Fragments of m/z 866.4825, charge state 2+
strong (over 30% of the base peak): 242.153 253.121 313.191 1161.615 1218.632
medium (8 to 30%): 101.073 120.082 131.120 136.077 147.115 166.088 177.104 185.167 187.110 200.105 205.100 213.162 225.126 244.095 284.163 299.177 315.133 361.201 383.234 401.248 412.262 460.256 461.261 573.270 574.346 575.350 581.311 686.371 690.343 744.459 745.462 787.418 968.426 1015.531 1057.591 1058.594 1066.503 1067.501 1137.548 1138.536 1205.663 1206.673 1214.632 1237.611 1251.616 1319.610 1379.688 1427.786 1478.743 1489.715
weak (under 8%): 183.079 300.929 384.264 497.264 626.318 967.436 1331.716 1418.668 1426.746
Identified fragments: {"y1": 147.115, "a2": 185.167, "b2": 213.162, "b4-H2O": 383.234, "b4": 401.248, "y11(2+)": 581.311, "y11": 1161.615, "y12": 1218.632, "y13": 1331.716}
Potential peptides: {"IVSTLGPSSSDVETIVK": "90%"}
Modifications: none; Chemical formula: C75H130N18O28; Calculated monoisotopic mass: 1730.9302 Da; Mass error: +11.7 ppm; Organism: Leuconostoc gelidum; Order not fixed by the main ion series: I1-V2, S3-T4, P7-V16

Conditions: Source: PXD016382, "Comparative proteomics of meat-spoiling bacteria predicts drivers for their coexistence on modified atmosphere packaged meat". Conditions of this sample: material: bacterial cells; medium: meat simulation medium; time: exponential growth phase. Cleaved with trypsin. Instrument: Q Exactive HF-X, HCD.